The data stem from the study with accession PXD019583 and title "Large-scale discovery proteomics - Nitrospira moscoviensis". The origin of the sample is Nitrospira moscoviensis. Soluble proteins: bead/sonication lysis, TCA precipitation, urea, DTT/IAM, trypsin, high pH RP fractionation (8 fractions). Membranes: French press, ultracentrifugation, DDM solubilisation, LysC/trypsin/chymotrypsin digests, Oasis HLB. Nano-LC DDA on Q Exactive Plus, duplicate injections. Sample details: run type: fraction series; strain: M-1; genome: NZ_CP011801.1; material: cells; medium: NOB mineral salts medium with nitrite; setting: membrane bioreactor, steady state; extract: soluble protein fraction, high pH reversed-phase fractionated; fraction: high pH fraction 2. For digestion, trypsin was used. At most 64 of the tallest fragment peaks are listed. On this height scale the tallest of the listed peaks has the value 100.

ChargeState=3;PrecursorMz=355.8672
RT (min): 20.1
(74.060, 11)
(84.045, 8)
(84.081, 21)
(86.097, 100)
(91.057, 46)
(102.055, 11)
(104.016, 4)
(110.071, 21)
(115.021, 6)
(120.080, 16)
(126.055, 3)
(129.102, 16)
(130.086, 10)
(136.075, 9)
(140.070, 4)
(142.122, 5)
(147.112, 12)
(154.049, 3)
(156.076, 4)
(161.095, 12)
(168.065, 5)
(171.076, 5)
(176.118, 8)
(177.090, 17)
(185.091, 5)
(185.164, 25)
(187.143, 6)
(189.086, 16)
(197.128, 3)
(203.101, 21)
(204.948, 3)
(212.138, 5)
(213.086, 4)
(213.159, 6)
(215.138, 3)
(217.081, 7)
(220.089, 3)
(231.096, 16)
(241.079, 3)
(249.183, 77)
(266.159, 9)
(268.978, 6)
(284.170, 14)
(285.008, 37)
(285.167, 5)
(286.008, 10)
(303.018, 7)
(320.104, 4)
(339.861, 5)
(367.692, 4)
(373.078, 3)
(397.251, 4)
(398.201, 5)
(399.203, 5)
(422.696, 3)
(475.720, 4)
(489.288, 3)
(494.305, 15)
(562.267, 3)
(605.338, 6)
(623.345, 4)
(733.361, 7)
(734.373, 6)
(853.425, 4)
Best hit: VLTEEPLHK [0.99]
Modifications: none; Molecular formula: C48H80N12O15; Share of listed intensity explained: 42%; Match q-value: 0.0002; Protein: Putative Mannosyltransferase (NITMOv2_3519, A0A0K2GG51); Neutral mass: 1064.580 Da
Peaks accounted for:
(74.060, 11) (y1²⁺)
(84.045, 8) (imm E-H2O)
(84.081, 21) (imm K-NH3)
(86.097, 100) (imm L/I)
(91.057, 46) (n/a)
(102.055, 11) (imm E)
(104.016, 4) (n/a)
(110.071, 21) (imm H)
(115.021, 6) (n/a)
(120.080, 16) (n/a)
(126.055, 3) (n/a)
(129.102, 16) (y1-H2O)
(130.086, 10) (y1-NH3)
(136.075, 9) (n/a)
(140.070, 4) (n/a)
(142.122, 5) (n/a)
(147.112, 12) (y1)
(154.049, 3) (n/a)
(156.076, 4) (n/a)
(161.095, 12) (n/a)
(168.065, 5) (n/a)
(171.076, 5) (n/a)
(176.118, 8) (n/a)
(177.090, 17) (n/a)
(185.091, 5) (n/a)
(185.164, 25) (a2)
(187.143, 6) (n/a)
(189.086, 16) (n/a)
(197.128, 3) (n/a)
(203.101, 21) (n/a)
(204.948, 3) (n/a)
(212.138, 5) (n/a)
(213.086, 4) (n/a)
(213.159, 6) (b2)
(215.138, 3) (n/a)
(217.081, 7) (n/a)
(220.089, 3) (n/a)
(231.096, 16) (n/a)
(241.079, 3) (n/a)
(249.183, 77) (n/a)
(266.159, 9) (y2-H2O)
(268.978, 6) (n/a)
(284.170, 14) (y2)
(285.008, 37) (n/a)
(285.167, 5) (n/a)
(286.008, 10) (n/a)
(303.018, 7) (n/a)
(320.104, 4) (n/a)
(339.861, 5) (n/a)
(367.692, 4) (y6-H2O²⁺)
(373.078, 3) (n/a)
(397.251, 4) (y3)
(398.201, 5) (n/a)
(399.203, 5) (n/a)
(422.696, 3) (n/a)
(475.720, 4) (n/a)
(489.288, 3) (n/a)
(494.305, 15) (y4)
(562.267, 3) (n/a)
(605.338, 6) (y5-H2O)
(623.345, 4) (y5)
(733.361, 7) (n/a)
(734.373, 6) (y6-H2O)
(853.425, 4) (y7)